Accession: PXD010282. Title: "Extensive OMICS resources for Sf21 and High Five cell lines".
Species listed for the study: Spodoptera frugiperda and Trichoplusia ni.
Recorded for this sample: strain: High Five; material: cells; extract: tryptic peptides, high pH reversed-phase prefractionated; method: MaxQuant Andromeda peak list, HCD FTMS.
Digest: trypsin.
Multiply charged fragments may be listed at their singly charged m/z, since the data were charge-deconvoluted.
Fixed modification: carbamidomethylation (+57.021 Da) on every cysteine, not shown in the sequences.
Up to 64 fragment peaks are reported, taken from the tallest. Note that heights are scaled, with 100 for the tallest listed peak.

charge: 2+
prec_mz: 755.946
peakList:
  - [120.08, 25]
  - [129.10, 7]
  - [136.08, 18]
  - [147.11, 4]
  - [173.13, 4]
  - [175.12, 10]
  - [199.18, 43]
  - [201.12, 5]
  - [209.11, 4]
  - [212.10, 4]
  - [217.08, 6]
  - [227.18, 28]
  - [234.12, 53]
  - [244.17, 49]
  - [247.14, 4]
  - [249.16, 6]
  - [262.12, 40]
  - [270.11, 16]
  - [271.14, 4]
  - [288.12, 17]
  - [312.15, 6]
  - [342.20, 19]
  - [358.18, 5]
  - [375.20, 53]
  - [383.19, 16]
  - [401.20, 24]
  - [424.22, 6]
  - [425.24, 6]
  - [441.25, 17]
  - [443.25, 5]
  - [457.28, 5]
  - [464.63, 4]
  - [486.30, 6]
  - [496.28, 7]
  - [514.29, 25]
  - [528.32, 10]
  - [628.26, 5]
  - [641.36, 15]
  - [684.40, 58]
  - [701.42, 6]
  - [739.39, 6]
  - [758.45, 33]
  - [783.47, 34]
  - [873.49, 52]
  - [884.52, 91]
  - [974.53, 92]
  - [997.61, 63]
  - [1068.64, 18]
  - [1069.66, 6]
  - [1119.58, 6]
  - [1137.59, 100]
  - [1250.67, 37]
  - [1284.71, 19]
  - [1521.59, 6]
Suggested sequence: LLDTAITVGVANVPK
Conf.: secure
Lower-ranked matches: -
Modifications: none
Chemical formula: C68H119N17O21
Calculated monoisotopic mass: 1509.8766 Da
Explained intensity: 45%
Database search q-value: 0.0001
Source protein: Uncharacterized protein LOC113507590 (LOC113507590, A0A7E5WZC1)
Order not fixed by the main ion series: I6-T7, N12-V13
Marked peaks: 129.10 (y1-H2O) | 147.11 (y1) | 199.18 (a2) | 227.18 (b2) | 244.17 (y2) | 270.11 (int. DTA-H2O) | 288.12 (int. DTA) | 342.20 (b3) | 401.20 (int. LDTA) | 425.24 (b4-H2O) | 443.25 (b4) | 457.28 (y4) | 496.28 (b5-H2O) | 514.29 (b5) | 528.32 (y5) | 684.40 (y7) | 783.47 (y8) | 884.52 (b9) | 997.61 (y10) | 1068.64 (y11) | 1284.71 (y13)